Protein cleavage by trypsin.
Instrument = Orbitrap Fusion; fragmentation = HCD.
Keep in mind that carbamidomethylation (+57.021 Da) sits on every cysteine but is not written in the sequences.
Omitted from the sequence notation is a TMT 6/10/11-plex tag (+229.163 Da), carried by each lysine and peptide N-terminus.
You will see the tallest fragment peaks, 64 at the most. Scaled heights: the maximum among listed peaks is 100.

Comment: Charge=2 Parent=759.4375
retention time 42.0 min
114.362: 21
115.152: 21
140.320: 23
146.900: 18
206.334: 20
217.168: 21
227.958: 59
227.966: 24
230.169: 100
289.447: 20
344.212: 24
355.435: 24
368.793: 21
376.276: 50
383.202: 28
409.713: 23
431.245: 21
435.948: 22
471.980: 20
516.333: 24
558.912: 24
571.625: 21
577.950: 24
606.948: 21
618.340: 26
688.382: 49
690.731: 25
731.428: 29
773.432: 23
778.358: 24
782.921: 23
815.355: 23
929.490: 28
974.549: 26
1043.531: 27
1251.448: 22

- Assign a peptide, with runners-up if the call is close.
    NSLQEQNVK [confident, 99%]

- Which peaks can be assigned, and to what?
  230.169 tag ion, 344.212 b1, 376.276 y1, 431.245 b2, 516.333 a3, 929.490 b6, 974.549 y6, 1043.531 b7

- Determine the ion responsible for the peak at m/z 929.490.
  That's b6 at m/z 929.490, in other words the first 6 residues (NSLQEQ), charge 1+.

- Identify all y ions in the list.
  y1 and y6.